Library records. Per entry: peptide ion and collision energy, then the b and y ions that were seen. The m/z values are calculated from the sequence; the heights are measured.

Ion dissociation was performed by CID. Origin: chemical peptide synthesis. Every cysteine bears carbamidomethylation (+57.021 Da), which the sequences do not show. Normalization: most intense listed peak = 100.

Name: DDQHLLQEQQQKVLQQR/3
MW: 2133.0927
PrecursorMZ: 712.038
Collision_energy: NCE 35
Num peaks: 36
248.593 1 b4^2
303.178 3 y2
359.120 2 b3
386.245 2 y6^2
431.236 7 y3
450.275 2 y7^2
490.228 1 b8^2
496.179 16 b4
514.304 3 y8^2
544.320 22 y4
554.257 2 b9^2
578.333 12 y9^2
609.263 24 b5
618.286 4 b10^2
643.389 44 y5
682.315 2 b11^2
722.347 11 b6
746.363 3 b12^2
763.426 100 y12^2
771.484 13 y6
795.897 7 b13^2
819.968 75 y13^2
850.405 10 b7
852.439 5 b14^2
888.497 21 y14^2
899.542 7 y7
916.469 2 b15^2
952.527 2 y15^2
979.448 10 b8
980.498 6 b16^2
1027.601 4 y8
1107.506 4 b9
1155.659 1 y9
1235.565 3 b10
1284.702 1 y10
1363.624 2 b11

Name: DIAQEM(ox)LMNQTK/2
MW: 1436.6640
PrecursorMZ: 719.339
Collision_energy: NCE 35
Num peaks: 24
229.118 8 b2
248.160 14 y2
300.155 8 b3
376.219 15 y3
428.214 7 b4
441.215 2 y7^2
490.262 100 y4
505.736 2 y8^2
557.257 14 b5
569.765 21 y9^2
605.284 100 y10^2
621.302 44 y5
661.826 5 y11^2
704.292 16 b6
734.387 26 y6
817.376 31 b7
881.422 33 y7
948.417 64 b8
1010.465 51 y8
1062.459 16 b9
1138.523 15 y9
1190.518 27 b10
1209.560 14 y10
1291.566 25 b11

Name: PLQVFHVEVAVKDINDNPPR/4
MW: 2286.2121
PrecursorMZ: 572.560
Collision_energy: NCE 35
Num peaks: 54
185.116 1 y3^2
211.144 9 b2
242.137 1 y4^2
272.172 3 y2
299.651 1 y5^2
339.203 8 b3
361.703 19 b6^2
369.224 19 y3
411.237 9 b7^2
438.271 5 b4
446.577 1 y12^3
449.931 3 b12^3
470.728 3 y8^2
475.758 9 b8^2
483.267 31 y4
488.273 6 b13^3
489.591 3 y13^3
522.614 5 y14^3
525.293 8 b9^2
525.968 13 b14^3
534.775 9 y9^2
560.811 12 b10^2
563.982 29 b15^3
584.309 5 y10^2
585.340 5 b5
598.294 6 y5
602.325 26 b16^3
610.345 3 b11^2
617.323 14 y16^3
619.828 19 y11^2
640.339 5 b17^3
650.346 28 y17^3
669.362 28 y12^2
672.690 4 b18^3
674.393 3 b12^2
693.032 100 y18^3
705.041 1 b19^3
712.337 9 y6
722.398 18 b6
730.727 38 y19^3
731.906 24 b13^2
733.884 45 y13^2
783.418 22 y14^2
788.448 4 b14^2
825.421 3 y7
845.470 1 b15^2
851.947 6 y15^2
902.983 3 b16^2
925.481 3 y16^2
940.448 6 y8
950.509 1 b8
960.005 3 b17^2
1068.543 1 y9
1120.615 1 b10

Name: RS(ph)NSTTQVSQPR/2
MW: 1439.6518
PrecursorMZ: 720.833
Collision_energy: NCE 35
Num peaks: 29
272.172 43 y2
324.107 23 b2
357.698 10 y6^2
400.230 44 y3
428.171 8 b7^2
438.150 20 b3
458.746 12 y8^2
477.706 21 b8^2
487.262 88 y4
502.262 13 y9^2
521.222 14 b9^2
525.182 15 b4
559.283 17 y10^2
585.251 19 b10^2
586.331 46 y5
626.229 100 b5
633.777 43 b11^2
642.783 64 y11^2
714.389 37 y6
815.437 69 y7
855.336 17 b7
916.485 25 y8
954.404 57 b8
1003.517 9 y9
1041.436 18 b9
1117.560 61 y10
1169.495 56 b10
1266.547 35 b11
1284.558 9 y11

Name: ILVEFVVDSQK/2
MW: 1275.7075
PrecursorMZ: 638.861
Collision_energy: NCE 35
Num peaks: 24
227.175 35 b2
275.171 4 y2
288.653 3 y5^2
326.244 16 b3
338.187 2 y6^2
362.203 21 y3
411.721 3 y7^2
455.286 19 b4
476.243 5 y8^2
477.230 48 y4
525.777 24 y9^2
576.299 49 y5
582.319 13 y10^2
602.355 25 b5
675.367 36 y6
701.423 33 b6
800.492 33 b7
822.436 70 y7
915.519 19 b8
951.478 58 y8
1002.551 2 b9
1050.547 100 y9
1130.609 6 b10
1163.631 5 y10

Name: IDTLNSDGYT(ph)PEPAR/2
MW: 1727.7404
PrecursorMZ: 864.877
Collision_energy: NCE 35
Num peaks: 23
330.166 3 b3
343.209 11 y3
443.250 4 b4
472.251 3 y4
557.293 4 b5
569.304 36 y5
586.735 2 y10^2
644.325 5 b6
700.298 6 y12^2
750.318 27 y6
759.352 12 b7
808.335 15 y14^2
816.373 100 b8
913.382 5 y7
970.403 18 y8
979.437 10 b9
1085.430 12 y9
1172.462 18 y10
1286.505 13 y11
1386.546 5 b12
1399.589 1 y12
1483.599 1 b13
1554.636 1 b14

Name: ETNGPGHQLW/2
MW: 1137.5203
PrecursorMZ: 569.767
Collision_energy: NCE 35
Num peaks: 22
205.097 80 y1
231.098 3 b2
318.181 13 y2
345.140 3 b3
369.190 4 y6^2
397.701 3 y7^2
402.162 12 b4
411.180 3 b8^2
446.240 10 y3
454.722 28 y8^2
467.723 22 b9^2
499.215 3 b5
505.246 9 y9^2
556.236 3 b6
583.299 4 y4
640.320 3 y5
693.295 6 b7
737.373 25 y6
794.394 23 y7
821.354 7 b8
908.437 10 y8
934.438 100 b9

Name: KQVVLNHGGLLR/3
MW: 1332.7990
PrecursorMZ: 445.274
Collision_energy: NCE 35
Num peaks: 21
175.119 11 y1
228.152 11 b4^2
257.161 6 b2
326.698 72 y6^2
356.229 11 b3
383.720 17 y7^2
401.287 33 y3
410.245 33 b7^2
438.756 17 b8^2
458.309 28 y4
489.796 50 y9^2
515.330 100 y5
523.809 6 b10^2
539.330 83 y10^2
568.382 11 b5
580.351 11 b11^2
603.359 100 y11^2
652.389 22 y6
682.425 17 b6
766.432 11 y7
879.516 6 y8

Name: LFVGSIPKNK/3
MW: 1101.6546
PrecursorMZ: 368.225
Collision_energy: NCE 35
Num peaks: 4
261.156 16 y2
421.758 100 y8^2
486.303 4 y4
495.293 52 y9^2

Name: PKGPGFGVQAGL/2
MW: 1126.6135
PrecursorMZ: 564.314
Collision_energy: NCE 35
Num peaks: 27
189.123 17 y2
226.155 38 b2
260.160 18 y3
283.176 14 b3
292.663 1 b6^2
321.174 2 b7^2
370.708 26 b8^2
380.229 4 b4
388.219 28 y4
434.737 43 b9^2
437.251 15 b5
470.256 44 b10^2
487.287 25 y5
498.767 48 b11^2
515.788 32 y11^2
544.309 27 y6
584.319 74 b6
641.341 26 b7
691.377 11 y7
740.409 85 b8
748.399 6 y8
845.452 23 y9
868.468 100 b9
902.473 86 y10
939.505 31 b10
996.526 11 b11
1030.568 15 y11

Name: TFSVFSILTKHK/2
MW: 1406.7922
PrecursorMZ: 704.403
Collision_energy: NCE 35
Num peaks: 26
249.123 22 b2
284.172 25 y2
336.155 12 b3
412.267 9 y3
413.761 6 y7^2
435.224 6 b4
487.295 19 y8^2
513.314 59 y4
536.829 12 y9^2
562.821 9 b10^2
580.345 78 y10^2
582.292 12 b5
626.398 47 y5
631.351 31 b11^2
653.880 31 y11^2
669.324 12 b6
739.482 25 y6
782.408 6 b7
826.515 75 y7
895.492 9 b8
973.583 100 y8
996.540 12 b9
1072.651 19 y9
1124.635 9 b10
1159.683 53 y10
1261.694 9 b11

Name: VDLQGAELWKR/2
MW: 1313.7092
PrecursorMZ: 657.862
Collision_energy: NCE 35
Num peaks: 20
215.103 2 b2
303.214 6 y2
328.187 5 b3
430.243 4 y7^2
456.245 4 b4
489.293 16 y3
494.272 10 y8^2
513.267 2 b5
550.814 100 y9^2
584.304 2 b6
602.377 18 y4
608.328 23 y10^2
713.346 4 b7
731.420 20 y5
802.457 13 y6
826.430 3 b8
859.478 79 y7
987.537 14 y8
1012.510 4 b9
1100.621 3 y9

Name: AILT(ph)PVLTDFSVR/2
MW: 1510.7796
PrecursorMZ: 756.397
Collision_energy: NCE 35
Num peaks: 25
274.187 1 y2
298.213 10 b3
361.219 11 y3
362.685 2 y6^2
468.761 6 y8^2
479.227 11 b4
508.288 20 y4
517.287 10 y9^2
576.279 1 b5
607.794 61 y10^2
623.315 23 y5
664.336 57 y11^2
675.348 7 b6
720.879 4 y12^2
724.362 59 y6
788.432 1 b7
837.446 33 y7
889.479 5 b8
936.515 11 y8
1004.506 5 b9
1033.568 100 y9
1151.575 2 b10
1214.582 14 y10
1238.607 2 b11
1327.666 3 y11

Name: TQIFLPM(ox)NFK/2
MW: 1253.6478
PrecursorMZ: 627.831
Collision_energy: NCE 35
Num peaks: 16
230.114 39 b2
294.181 1 y2
343.198 28 b3
408.224 2 y3
456.736 1 y7^2
490.266 15 b4
513.278 5 y8^2
577.307 2 y9^2
603.350 41 b5
652.312 100 y5
765.396 34 y6
847.438 1 b7
912.465 83 y7
961.481 2 b8
1025.549 68 y8
1108.550 2 b9